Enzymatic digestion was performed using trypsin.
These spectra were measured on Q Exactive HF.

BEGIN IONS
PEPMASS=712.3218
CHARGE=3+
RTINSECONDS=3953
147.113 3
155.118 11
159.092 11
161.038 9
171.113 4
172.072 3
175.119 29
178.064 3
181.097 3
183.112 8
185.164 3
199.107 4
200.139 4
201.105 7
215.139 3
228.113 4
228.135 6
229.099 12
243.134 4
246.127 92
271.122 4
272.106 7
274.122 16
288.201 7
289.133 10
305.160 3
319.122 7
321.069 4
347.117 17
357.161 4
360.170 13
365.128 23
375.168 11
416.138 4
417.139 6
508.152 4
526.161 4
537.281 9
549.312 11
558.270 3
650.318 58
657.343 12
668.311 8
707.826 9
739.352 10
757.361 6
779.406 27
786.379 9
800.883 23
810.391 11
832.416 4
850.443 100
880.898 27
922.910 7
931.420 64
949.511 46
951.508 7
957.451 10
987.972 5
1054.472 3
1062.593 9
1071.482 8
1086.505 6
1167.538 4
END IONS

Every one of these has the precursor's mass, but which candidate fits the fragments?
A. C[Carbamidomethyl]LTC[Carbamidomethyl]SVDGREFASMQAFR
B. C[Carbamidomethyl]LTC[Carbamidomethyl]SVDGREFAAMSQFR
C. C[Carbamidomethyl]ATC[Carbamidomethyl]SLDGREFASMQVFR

B. Matched fragment ions of the b and y series: 14 for A, 16 for B and 3 for C.

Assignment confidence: 0.99
Peak annotations:
ion	m/z
y1	175.119
y4	537.281
y5	668.311
y6	739.352
y7	810.391
y8	957.451
y9	1086.505
y11++	650.318
y12++	707.826
y13++	757.361
y14++	800.883
y15++	880.898
y16++	931.420
y17++	987.972
b2	274.122
b3	375.168
y2-NH3	305.160
y16-NH3++	922.910
b3-H2O	357.161
a2	246.127
internal LT	215.139